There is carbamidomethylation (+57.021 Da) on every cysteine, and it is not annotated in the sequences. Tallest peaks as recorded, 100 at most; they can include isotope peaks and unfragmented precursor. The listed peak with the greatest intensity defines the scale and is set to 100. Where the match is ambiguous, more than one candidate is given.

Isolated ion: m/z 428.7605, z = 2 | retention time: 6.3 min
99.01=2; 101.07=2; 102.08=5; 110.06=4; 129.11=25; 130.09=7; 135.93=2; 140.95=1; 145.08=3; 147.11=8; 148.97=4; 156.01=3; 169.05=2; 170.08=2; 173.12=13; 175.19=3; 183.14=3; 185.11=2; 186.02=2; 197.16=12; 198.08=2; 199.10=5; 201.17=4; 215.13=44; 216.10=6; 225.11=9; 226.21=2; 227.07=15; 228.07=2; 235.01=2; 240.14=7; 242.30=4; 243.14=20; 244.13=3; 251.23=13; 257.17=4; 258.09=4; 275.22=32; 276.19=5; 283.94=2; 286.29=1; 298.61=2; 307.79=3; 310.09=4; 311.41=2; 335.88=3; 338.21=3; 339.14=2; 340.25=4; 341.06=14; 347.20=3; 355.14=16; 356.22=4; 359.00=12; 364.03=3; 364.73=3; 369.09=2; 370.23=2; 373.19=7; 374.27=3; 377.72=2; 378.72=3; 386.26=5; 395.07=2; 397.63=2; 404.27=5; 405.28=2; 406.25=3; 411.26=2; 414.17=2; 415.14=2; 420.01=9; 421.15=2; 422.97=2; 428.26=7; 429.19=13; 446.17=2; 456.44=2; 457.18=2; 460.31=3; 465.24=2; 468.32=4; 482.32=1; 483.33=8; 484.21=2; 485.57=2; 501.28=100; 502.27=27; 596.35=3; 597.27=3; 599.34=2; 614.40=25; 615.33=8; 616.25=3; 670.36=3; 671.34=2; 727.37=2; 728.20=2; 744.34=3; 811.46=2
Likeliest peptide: EIIPEKK (98%)
Modifications: none | Elemental formula: C39H69N9O12 | Calculated monoisotopic mass: 855.5066 Da | Bond coverage: 5 of 6
Fragment ions:
102.08 → a(1)
129.11 → y(1)-H2O
147.11 → y(1)
215.13 → a(2)
225.11 → b(2)-H2O
243.14 → b(2)
251.23 → y(4)²⁺
257.17 → y(2)-H2O
275.22 → y(2)
338.21 → b(3)-H2O
386.26 → y(3)-H2O
404.27 → y(3)
405.28 → y(3) 13C
420.01 → prec-H2O²⁺
483.33 → y(4)-H2O
501.28 → y(4)
502.27 → y(4) 13C
596.35 → y(5)-H2O
614.40 → y(5)
615.33 → y(5) 13C

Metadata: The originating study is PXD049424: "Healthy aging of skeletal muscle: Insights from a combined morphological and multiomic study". Sampled organism(s): Homo sapiens. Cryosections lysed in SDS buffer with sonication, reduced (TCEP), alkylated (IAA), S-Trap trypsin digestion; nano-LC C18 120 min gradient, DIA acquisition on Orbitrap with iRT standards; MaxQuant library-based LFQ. Peptides were generated by digestion with trypsin. Instrument: Orbitrap Fusion Lumos; fragmentation: HCD. Expect fragment mass errors of up to 0.5 m/z.